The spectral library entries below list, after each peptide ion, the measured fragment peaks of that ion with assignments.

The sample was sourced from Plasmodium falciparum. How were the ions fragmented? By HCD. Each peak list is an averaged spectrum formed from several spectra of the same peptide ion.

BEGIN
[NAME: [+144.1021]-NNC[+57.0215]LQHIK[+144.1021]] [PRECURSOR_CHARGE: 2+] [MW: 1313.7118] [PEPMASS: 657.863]
idx	m/z	rel_int	Annotation
1	110.0717	236	imm(H)
2	129.1026	97
3	136.0761	66
4	145.1083	195	intact tag
5	147.1134	39
6	163.1190	15
7	175.1197	60
8	228.1833	57
9	259.1531	161	b1
10	291.2161	1000	y1
11	373.1960	82	b2
12	404.3009	536	y2
13	414.2843	27
14	442.2172	144
15	456.2203	76	b6(2+)
16	533.2272	184	b3
17	541.3600	401	y3
18	555.3024	98
19	646.3130	230	b4
20	648.8595	77	parent-H2O(2+)
21	649.3530	203	parent-NH3(2+)
22	746.3771	64	a5
23	774.3714	449	b5
24	782.5033	106	y5
25	911.4296	262	b6
26	996.5243	42	a7
27	1024.5179	90	b7
28	1056.5767	108	y7
29	1153.5944	96
30	1170.6208	467
31	1182.5906	53
32	1183.5966	74
END
Estimated probability: 99%

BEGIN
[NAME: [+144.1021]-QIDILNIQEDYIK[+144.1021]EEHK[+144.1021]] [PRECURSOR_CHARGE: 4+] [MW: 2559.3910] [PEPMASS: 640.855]
idx	m/z	rel_int	Annotation
1	110.0710	66	imm(H)
2	127.0863	34
3	129.1019	28
4	132.0804	27
5	136.0756	170	imm(Y)
6	145.1085	161	intact tag
7	155.1173	31
8	183.1124	34
9	214.6401	28	y2(2+)
10	228.1338	46	LN internal
11	228.1818	64
12	241.0816	44
13	246.1925	29
14	273.1678	114	b1
15	291.2145	498	y1
16	296.1961	30
17	301.1985	51
18	355.1243	36
19	378.2469	28
20	386.2517	59	b2
21	388.2672	66
22	402.2463	43	K[+144.1021]E internal
23	404.2988	68
24	410.2641	32	y2-H2O
25	428.2737	244	y2
26	475.2982	31
27	479.7814	139	y5(2+)
28	484.2519	32	b3-NH3
29	499.2732	57
30	501.2786	1000	b3
31	530.2761	71
32	530.6088	86
33	536.3269	114	y6(2+)
34	539.3055	56	y3-H2O
35	557.3163	72	y3
36	573.9778	31	y11(3+)
37	586.3678	64	a4
38	612.3573	29
39	613.3614	42
40	614.3628	842	b4
41	617.3555	40
42	617.8549	382	y7(2+)
43	668.3495	41	y4-H2O
44	675.3682	210	y8(2+)
45	686.3584	91	y4
46	727.4473	245	b5
47	730.8837	88	y9-H2O(2+)
48	739.3923	30
49	739.8895	219	y9(2+)
50	747.3946	32
51	786.4028	33
52	786.9034	35
53	794.4151	29
54	794.9128	108	y10-H2O(2+)
55	795.4078	247	y10-NH3(2+)
56	803.9185	129	y10(2+)
57	809.4116	30
58	813.4950	27	a6
59	841.4898	312	b6
60	860.4584	47	y11(2+)
61	917.4775	40	y12(2+)
62	923.4647	29
63	954.5745	31	b7
64	958.5551	47	y5
END
Estimated probability: 99%

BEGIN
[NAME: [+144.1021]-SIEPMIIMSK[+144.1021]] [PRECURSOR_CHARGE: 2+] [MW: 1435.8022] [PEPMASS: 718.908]
idx	m/z	rel_int	Annotation
1	110.0713	22
2	136.0757	30
3	145.1083	201	intact tag
4	153.1023	72
5	173.1283	15
6	201.1058	85	PM-CO internal
7	201.1227	16
8	204.1459	124	a1
9	214.1303	43
10	217.1370	36
11	227.1029	22	EP internal
12	228.1823	28
13	229.1007	201	PM internal
14	232.1412	481	b1
15	243.1338	25	IE internal
16	291.2150	274	y1
17	299.2202	15
18	314.1896	21
19	317.2307	110	a2
20	327.2153	39	b2-H2O
21	340.1327	53
22	342.1847	188	PMI internal
23	344.2424	39
24	345.2255	267	b2
25	360.2365	35	y2-H2O
26	376.2436	17
27	378.2472	542	y2
28	425.2215	32
29	427.2737	32
30	446.2735	215	a3
31	453.2168	27
32	455.2690	66	PMII internal
33	456.2622	26	b3-H2O
34	471.2275	29	IEPM internal
35	472.2645	26
36	473.2255	16
37	473.2677	27
38	474.2683	1000	b3
39	491.2770	27	y3-H2O
40	507.2848	20
41	509.2878	543	y3
42	571.3213	99	b4
43	584.3124	22
44	586.3091	21	PMIIM internal
45	604.3629	15	y4-H2O
46	620.3679	18
47	622.3722	404	y4
48	674.3661	32	a5
49	702.3615	152	b5
50	709.4070	24
51	709.9043	41	parent-H2O(2+)
52	710.4057	44	parent-H2O(2+)+i
53	735.4565	132	y5
54	787.4513	30	a6
55	815.4465	100	b6
56	866.4974	55	y6
57	928.5312	45	b7
58	945.5395	18	y7-H2O
59	962.5473	26
60	963.5495	519	y7
61	1074.5814	28	y8-H2O
62	1092.5924	57	y8
63	1205.6743	29	y9
64	1292.7091	76
END
Estimated probability: 99%

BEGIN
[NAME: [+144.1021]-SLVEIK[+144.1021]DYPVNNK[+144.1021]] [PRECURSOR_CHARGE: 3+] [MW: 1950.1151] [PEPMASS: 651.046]
idx	m/z	rel_int	Annotation
1	110.0711	235
2	129.1021	70
3	136.0755	182	imm(Y)
4	145.1085	550	intact tag
5	163.1186	35
6	169.1333	79
7	173.1283	73
8	204.1460	89	a1
9	228.1821	155
10	232.1412	223	b1
11	246.1933	59
12	259.1524	94
13	291.2153	802	y1
14	301.1990	109
15	345.2253	237	b2
16	388.2318	149	y2-NH3
17	388.2676	574
18	405.2587	283	y2
19	416.2263	43
20	416.2990	105	a3
21	444.2946	211	b3
22	459.3062	46
23	465.8162	50
24	479.8124	148	b6(2+)
25	488.3272	31
26	501.3164	72	IK[+144.1021]D internal
27	502.2758	128	y3-NH3
28	519.3015	414	y3
29	536.3267	67
30	536.8274	87
31	537.3270	1000	b7(2+)
32	551.2973	35	K[+144.1021]DY internal
33	573.3368	283	b4
34	604.8612	143
35	618.3681	161	y4
36	618.8591	267	b8(2+)
37	629.3434	58
38	630.3546	119	EIK[+144.1021]D internal
39	633.3608	115	y8(2+)
40	636.0412	39
41	641.3777	30
42	645.0428	72	parent-H2O(3+)
43	645.3761	142	parent-NH3(3+)
44	667.3868	69	b9(2+)
45	686.4222	57	b5
46	689.8993	148	y9(2+)
47	698.3965	85	y5-NH3
48	715.4238	552	y5
49	728.4105	68
50	729.4267	92
51	745.4205	41	y10-H2O(2+)
52	754.4226	101	y10(2+)
53	803.9558	100	y11(2+)
54	814.5168	71
55	831.4582	24
56	842.5134	62
57	860.5002	102	y12(2+)
58	862.4611	23
59	878.4850	250	y6
60	895.0090	42
61	895.5068	66
62	904.0138	297
63	929.5454	152
64	993.5150	80	y7
END
Estimated probability: 99%